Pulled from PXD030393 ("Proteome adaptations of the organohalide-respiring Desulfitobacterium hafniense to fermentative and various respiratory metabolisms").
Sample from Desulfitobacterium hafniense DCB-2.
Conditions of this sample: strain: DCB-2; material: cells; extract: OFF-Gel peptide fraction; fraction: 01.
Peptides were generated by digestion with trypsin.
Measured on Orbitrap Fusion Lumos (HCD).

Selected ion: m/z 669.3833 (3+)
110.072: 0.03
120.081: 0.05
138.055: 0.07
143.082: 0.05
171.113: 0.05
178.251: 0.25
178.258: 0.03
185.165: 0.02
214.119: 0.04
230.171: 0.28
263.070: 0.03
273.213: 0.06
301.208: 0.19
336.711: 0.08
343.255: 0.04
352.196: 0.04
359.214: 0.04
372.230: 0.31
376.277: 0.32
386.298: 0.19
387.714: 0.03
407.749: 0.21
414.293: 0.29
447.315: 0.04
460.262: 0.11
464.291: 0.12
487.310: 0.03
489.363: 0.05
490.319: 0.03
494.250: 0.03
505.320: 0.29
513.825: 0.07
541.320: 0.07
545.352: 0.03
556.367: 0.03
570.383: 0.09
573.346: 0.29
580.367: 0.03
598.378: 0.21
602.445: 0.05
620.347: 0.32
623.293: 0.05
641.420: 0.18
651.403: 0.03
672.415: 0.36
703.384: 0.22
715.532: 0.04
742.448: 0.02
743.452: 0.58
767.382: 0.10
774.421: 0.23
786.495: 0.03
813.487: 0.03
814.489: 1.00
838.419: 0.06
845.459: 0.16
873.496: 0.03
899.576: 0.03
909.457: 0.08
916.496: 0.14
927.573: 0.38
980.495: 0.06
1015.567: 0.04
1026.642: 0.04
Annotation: 376.28 [y1+], 505.32 [y2+], 620.35 [y3+], 767.38 [y4+], 838.42 [y5+], 909.46 [y6+], 980.50 [y7+], 359.21 [b1+], 460.26 [b2+], 573.35 [b3+], 672.42 [b4+], 743.45 [b5+], 814.49 [b6+], 927.57 [b7+], 1026.64 [b8+], 487.31 [y2-H2O+], 703.38 [y4-CH4SO+], 774.42 [y5-CH4SO+], 845.46 [y6-CH4SO+], 916.50 [y7-CH4SO+], 1015.57 [y8-CH4SO+], 545.35 [a3+], 786.50 [a6+], 899.58 [a7+], 143.08 [int. AA], 171.11 [int. VA], 214.12 [int. AAA], 263.07 [int. M(+15.99)D], 230.17 [tag ion]
Candidates:
1. (+229.16)-ETIVAALVAAAM(+15.99)DEK(+229.16): high
PTMs: a TMT 6/10/11-plex tag on the N-terminus, oxidation on M12 and a TMT 6/10/11-plex tag on K15; Formula: C82[13C]8H154N18[15N]2O28S; Calculated mass: 2005.1171 Da; Precursor error: +5.5 ppm; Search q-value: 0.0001; Species: Desulfitobacterium hafniense; Order taken from the database: none